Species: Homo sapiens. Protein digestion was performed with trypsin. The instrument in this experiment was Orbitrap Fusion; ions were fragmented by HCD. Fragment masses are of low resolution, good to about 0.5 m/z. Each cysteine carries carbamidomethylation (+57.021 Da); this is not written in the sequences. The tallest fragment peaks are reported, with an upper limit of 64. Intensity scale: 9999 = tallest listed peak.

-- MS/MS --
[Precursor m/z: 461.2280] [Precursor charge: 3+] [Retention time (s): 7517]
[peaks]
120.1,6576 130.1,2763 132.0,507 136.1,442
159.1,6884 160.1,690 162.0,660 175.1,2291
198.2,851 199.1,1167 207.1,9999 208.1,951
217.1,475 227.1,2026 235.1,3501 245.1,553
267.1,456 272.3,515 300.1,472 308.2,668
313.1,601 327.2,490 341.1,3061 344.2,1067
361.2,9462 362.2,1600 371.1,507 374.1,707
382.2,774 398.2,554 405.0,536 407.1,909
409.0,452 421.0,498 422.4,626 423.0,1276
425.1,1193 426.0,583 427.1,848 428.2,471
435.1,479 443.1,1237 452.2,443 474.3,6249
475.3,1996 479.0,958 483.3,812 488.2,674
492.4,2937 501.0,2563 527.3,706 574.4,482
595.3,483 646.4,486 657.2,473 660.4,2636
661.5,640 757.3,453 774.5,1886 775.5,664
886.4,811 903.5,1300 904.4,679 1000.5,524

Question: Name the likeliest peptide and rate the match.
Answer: SFFPENWLWR, probability 99%

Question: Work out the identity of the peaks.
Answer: 120.1 is F immonium; 159.1 is W immonium; 175.1 is y1; 207.1 is a2; 217.1 is b2-H2O; 235.1 is b2; 344.2 is y2-NH3; 361.2 is y2; 362.2 is y2 13C; 382.2 is b3; 452.2 is y6++; 474.3 is y3; 475.3 is y3 13C; 501.0 is y7++; 574.4 is y8++; 595.3 is b9-H2O++; 660.4 is y4; 661.5 is y4 13C; 774.5 is y5; 775.5 is y5 13C; 886.4 is y6-NH3; 903.5 is y6; 904.4 is y6 13C; 1000.5 is y7